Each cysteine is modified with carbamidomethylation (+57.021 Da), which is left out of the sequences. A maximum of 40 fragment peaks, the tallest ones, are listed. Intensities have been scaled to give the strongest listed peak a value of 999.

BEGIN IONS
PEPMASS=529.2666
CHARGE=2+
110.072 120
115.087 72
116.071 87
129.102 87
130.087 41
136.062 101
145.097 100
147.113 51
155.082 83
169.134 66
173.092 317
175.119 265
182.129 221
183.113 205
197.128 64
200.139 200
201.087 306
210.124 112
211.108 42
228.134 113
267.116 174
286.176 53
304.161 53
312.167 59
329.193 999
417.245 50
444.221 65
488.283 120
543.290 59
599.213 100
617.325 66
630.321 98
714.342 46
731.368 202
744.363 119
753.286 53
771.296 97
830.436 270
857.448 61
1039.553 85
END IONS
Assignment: AELNSVDPGR - 0.99
Precursor mass error: -1.3 ppm
Matched intensity: 51%
Bond coverage: 7 of 9
Cleavage: one end was not made by the enzyme
Order not fixed by the main ion series: A1-E2, P8-G9
Fragment ions: internal PG 155.082; a2 173.092; y1 175.119; internal LN-CO 200.139; b2 201.087; internal LN 228.134; a3 286.176; y3-NH3 312.167; y3 329.193; y4 444.221; y5 543.290; y6 630.321; y7 744.363; y8 857.448

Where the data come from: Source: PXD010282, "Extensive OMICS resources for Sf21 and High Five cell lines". Species listed for the study: Spodoptera frugiperda and Trichoplusia ni. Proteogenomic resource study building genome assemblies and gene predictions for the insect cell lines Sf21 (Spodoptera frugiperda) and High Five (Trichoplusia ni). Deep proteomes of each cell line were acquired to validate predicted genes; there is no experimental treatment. The enzyme used for digestion was trypsin. The software merged each recognised isotope cluster into one peak at charge 1.